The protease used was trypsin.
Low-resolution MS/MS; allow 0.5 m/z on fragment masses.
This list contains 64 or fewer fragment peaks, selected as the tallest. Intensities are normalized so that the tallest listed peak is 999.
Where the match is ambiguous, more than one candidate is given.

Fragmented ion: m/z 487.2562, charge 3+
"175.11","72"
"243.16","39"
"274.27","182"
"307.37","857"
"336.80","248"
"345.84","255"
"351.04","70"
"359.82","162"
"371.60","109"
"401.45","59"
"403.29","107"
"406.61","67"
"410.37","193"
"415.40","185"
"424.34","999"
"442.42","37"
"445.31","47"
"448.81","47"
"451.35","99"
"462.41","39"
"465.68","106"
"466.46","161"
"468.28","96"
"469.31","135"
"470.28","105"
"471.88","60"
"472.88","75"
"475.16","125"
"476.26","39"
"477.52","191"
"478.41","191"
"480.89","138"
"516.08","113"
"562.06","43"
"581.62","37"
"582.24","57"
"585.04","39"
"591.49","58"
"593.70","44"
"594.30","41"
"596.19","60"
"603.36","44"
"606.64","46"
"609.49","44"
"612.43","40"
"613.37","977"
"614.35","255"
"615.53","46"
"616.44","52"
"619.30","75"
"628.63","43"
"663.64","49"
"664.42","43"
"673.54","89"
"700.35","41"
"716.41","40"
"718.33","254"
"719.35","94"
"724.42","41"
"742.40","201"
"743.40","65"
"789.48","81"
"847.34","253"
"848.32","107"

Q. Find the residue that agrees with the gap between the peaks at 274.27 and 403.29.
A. The gap is 129.02, which matches glutamate (E), residue mass 129.04.

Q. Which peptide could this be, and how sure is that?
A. FGKNDGVEPLEVR (almost certain, 99%)

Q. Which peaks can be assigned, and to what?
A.
* 175.11 = y(1)
* 274.27 = y(2)
* 307.37 = y(5)^2
* 359.82 = b(7)^2
* 371.60 = y(6)^2
* 403.29 = y(3)
* 415.40 = b(8)-H2O^2
* 424.34 = b(8)^2
* 472.88 = b(9)^2
* 613.37 = y(5)
* 614.35 = y(5)+i
* 619.30 = b(6)
* 700.35 = b(7)-H2O
* 718.33 = b(7)
* 719.35 = b(7)+i
* 724.42 = y(6)-H2O
* 742.40 = y(6)
* 743.40 = y(6)+i
* 847.34 = b(8)
* 848.32 = b(8)+i